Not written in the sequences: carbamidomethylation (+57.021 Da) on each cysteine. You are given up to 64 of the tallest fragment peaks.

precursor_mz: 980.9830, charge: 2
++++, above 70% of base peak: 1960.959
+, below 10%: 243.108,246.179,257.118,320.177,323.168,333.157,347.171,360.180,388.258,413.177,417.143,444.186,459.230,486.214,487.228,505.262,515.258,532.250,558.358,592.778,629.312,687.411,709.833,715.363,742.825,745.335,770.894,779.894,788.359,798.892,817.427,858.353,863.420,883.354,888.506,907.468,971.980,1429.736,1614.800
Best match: FAQGGAPDDSKAEEGLAAVK, probability 90%
Mods: none; Mass error: -1.2 ppm; Taxon: Caulobacter vibrioides; Residues whose order the peaks leave open: F1-Q3, G4-A6, D8-E13, G15-L16, V19-K20
Fragment annotation:
- internal QGG, 243.108
- y(2), 246.179
- b(3), 347.171
- y(4), 388.258
- b(5)-NH3, 444.186
- b(6), 532.250
- y(6), 558.358
- b(7), 629.312
- y(7), 687.411
- y(14)(2+), 715.363
- y(17)-H2O(2+), 798.892
- y(18)-NH3(2+), 863.420
- parent-H2O(2+), 971.980
- y(14), 1429.736
- y(17), 1614.800
- parent, 1960.959

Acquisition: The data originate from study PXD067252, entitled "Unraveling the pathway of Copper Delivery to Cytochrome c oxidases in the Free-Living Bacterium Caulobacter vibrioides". Taxonomy: Caulobacter vibrioides NA1000. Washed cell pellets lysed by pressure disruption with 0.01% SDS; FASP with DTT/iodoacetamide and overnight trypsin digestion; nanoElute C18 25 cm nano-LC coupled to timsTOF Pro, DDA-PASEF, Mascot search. Sample details: strain: NA1000; material: whole cells. The digest was prepared with trypsin. Spectra from timsTOF Pro.